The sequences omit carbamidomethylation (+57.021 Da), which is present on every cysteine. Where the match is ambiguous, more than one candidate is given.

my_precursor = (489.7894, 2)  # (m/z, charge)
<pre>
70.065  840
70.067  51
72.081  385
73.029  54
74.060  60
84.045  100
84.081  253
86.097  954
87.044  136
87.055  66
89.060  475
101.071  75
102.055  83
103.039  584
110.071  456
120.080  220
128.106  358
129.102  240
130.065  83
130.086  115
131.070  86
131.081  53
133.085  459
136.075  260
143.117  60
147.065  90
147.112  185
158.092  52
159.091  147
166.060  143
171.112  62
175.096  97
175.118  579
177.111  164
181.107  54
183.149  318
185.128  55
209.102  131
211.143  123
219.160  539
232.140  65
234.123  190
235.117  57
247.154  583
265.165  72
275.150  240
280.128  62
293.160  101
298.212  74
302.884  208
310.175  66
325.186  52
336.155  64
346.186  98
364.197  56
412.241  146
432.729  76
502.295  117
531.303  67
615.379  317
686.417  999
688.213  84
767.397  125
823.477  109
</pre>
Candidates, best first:
- (ac)-IHALLVDR [0.80]
Precursor neutral mass: 977.564 Da
Fragment ions:
72.081,imm(V)
86.097,imm(L/I)
110.071,imm(H)
128.106,a1
158.092,y1-NH3
175.118,y1
265.165,a2
275.150,b2-H2O
293.160,b2
298.212,internal ALL
346.186,b3-H2O
364.197,b3
412.241,y7 2+
502.295,y4
615.379,y5
686.417,y6
823.477,y7

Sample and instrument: Species of origin: Mus musculus. Recorded for this sample: genotype: wild type; treatment: IgG control pull-down. Enzymatic digestion was performed using trypsin. Run on Q Exactive, fragmented with HCD.